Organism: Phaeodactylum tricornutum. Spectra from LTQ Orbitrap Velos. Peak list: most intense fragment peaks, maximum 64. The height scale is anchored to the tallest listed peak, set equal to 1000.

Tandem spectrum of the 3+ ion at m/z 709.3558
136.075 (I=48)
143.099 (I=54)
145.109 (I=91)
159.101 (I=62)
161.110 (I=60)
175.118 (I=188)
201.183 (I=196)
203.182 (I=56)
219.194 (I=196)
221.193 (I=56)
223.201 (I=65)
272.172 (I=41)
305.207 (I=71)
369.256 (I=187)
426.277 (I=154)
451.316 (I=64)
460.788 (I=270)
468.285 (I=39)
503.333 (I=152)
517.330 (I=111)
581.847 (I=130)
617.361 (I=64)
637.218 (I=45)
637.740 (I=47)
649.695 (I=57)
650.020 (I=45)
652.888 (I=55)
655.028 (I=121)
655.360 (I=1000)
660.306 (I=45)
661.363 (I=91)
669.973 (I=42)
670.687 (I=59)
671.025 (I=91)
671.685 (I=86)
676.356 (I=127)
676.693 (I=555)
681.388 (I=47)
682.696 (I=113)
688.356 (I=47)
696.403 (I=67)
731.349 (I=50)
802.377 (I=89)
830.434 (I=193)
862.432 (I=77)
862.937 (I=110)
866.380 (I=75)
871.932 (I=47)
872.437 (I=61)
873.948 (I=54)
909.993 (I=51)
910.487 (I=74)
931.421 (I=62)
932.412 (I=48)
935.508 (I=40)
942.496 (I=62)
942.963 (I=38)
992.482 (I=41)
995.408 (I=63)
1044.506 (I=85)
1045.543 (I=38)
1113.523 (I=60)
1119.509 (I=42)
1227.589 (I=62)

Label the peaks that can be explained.
175.118 y1
305.207 tag ion
369.256 b1^2+
426.277 b2^2+
460.788 b3-H3PO4^2+
517.330 b4-H3PO4^2+
581.847 b5-H3PO4^2+
617.361 b6-H3PO4^2+
652.888 b7-H3PO4^2+
660.306 y5-CH4SO
676.693 precursor-H3PO4^3+
696.403 b8-H3PO4^2+
731.349 y6-CH4SO
802.377 y7-CH4SO
862.937 b10-H3PO4^2+
866.380 y7
931.421 y8-CH4SO
932.412 y8-CH4SO isotope
995.408 y8
1044.506 y9-CH4SO

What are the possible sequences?
[+304.2054]-K[+304.2054]NS[+79.9663]IEAASWM[+15.9949]ER, probability 99%

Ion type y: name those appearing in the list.
y1, y7 and y8.

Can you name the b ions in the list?
b1 and b2.